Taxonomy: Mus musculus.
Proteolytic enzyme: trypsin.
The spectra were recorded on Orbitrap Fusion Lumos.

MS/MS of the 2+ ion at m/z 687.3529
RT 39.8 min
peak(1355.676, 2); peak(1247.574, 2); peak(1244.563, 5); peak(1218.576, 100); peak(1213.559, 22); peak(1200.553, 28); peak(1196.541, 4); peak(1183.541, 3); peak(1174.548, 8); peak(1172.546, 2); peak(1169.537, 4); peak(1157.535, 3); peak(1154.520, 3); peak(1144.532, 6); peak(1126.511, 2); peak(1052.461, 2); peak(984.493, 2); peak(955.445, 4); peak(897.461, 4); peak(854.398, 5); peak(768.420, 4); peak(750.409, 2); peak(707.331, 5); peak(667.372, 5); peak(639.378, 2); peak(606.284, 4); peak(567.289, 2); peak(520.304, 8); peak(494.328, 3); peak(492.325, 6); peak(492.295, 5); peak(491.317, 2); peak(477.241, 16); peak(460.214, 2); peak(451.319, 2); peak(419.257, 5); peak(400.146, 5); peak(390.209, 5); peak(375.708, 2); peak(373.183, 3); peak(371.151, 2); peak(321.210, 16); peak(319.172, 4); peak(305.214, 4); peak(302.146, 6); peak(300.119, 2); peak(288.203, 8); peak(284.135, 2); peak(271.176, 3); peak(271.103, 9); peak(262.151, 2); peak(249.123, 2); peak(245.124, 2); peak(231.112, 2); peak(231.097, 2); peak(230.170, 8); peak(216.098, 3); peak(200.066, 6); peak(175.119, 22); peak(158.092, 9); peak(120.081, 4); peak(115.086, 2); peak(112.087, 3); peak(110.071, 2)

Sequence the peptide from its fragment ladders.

The precursor at m/z 687.3529, charge 2+, has a neutral mass of 1372.691 Da.

Reading the y ions from the C-terminus, with water plus a proton (19.018) as the start:
y1 175.119: +156.101 = R
y2 262.151: +87.032 = S
y3 319.172: +57.021 = G
y4 390.209: +71.037 = A
y5 477.241: +87.032 = S
y6 606.284: +129.043 = E
y7 707.331: +101.047 = T
y8 854.398: +147.067 = F
y9 955.445: +101.047 = T
Last y ion to whole peptide (MH+): 418.25 = N with the terminal +304.21

The b series goes from the N-terminus, and its starting value is a proton (1.007):
b1 419.257: +418.250 = N with the terminal +304.21
b2 520.304: +101.047 = T
b3 667.372: +147.068 = F
b4 768.420: +101.048 = T
b5 897.461: +129.041 = E
b6 984.493: +87.032 = S

The peptide that matches is [TMTpro]-NTFTESAGSR, with a calculated mass of 1372.691 Da.

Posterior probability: 99%
Assigned peaks: 112.087 = imm(R-NH3); 120.081 = imm(F); 158.092 = y1-NH3; 175.119 = y1; 216.098 = internal SAG; 245.124 = y2-NH3; 262.151 = y2; 302.146 = y3-NH3; 305.214 = tag ion; 319.172 = y3; 373.183 = y4-NH3; 390.209 = y4; 419.257 = b1; 460.214 = y5-NH3; 477.241 = y5; 520.304 = b2; 606.284 = y6; 639.378 = a3; 667.372 = b3; 707.331 = y7; 750.409 = b4-H2O; 768.420 = b4; 854.398 = y8; 897.461 = b5; 955.445 = y9; 984.493 = b6